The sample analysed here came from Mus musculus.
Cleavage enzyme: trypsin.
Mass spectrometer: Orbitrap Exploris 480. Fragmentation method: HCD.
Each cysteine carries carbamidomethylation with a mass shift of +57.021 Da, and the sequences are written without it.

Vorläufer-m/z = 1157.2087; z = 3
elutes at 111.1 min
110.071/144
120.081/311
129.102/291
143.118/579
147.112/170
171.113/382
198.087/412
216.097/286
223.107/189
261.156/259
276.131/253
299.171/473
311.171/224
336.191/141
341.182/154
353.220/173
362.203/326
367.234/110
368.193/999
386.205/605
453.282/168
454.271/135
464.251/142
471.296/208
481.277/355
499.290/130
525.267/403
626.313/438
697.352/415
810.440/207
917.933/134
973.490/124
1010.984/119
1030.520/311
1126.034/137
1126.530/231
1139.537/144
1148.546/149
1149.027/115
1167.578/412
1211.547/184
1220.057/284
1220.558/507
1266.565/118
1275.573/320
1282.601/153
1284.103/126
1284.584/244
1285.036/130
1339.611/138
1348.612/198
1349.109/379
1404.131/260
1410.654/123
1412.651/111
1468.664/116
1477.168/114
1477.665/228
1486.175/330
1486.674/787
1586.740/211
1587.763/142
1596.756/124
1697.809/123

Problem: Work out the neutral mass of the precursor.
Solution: 3468.604 Da, obtained as 3 × (m/z − 1.00728).

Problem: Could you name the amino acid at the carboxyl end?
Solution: K, lysine.

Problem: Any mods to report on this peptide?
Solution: Negative.

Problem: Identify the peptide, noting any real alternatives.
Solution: GLQSIFQEQGMTESVHTWQDHGYLATYTNK (secure, 99%)

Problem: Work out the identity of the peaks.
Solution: 110.07 = H immonium, 120.08 = F immonium, 129.10 = y1-H2O, 143.12 = a2, 147.11 = y1, 171.11 = b2, 198.09 = internal-QS-H2O, 216.10 = internal-QS, 261.16 = y2, 299.17 = b3, 362.20 = y3, 368.19 = b4-H2O, 386.21 = b4, 471.30 = a5, 481.28 = b5-H2O, 499.29 = b5, 525.27 = y4, 626.31 = y5, 697.35 = y6, 810.44 = y7, 917.93 = y15++, 973.49 = y8, 1010.98 = y17++, 1030.52 = y9, 1126.03 = y19++, 1126.53 = y19++ M+1, 1167.58 = y10, 1211.55 = b21-H2O++, 1220.06 = y21++, 1220.56 = b21++, 1275.57 = y22-NH3++, 1282.60 = y11, 1284.10 = y22++, 1339.61 = y23-H2O++, 1348.61 = y23++, 1349.11 = y23++ M+1, 1404.13 = y24-NH3++, 1410.65 = y12, 1412.65 = y24++, 1477.17 = y25-H2O++, 1477.67 = y25-NH3++, 1486.18 = y25++, 1486.67 = y25++ M+1, 1596.76 = y13, 1697.81 = y14

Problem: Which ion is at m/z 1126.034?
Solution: At m/z 1126.034 the ion is y19++, which denotes the last 19 residues (TESVHTWQDHGYLATYTNK), charge 2+.

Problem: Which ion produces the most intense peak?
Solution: m/z 368.193 is assigned as b4-H2O, that is, the first 4 residues (GLQS), charge 1+ after loss of water.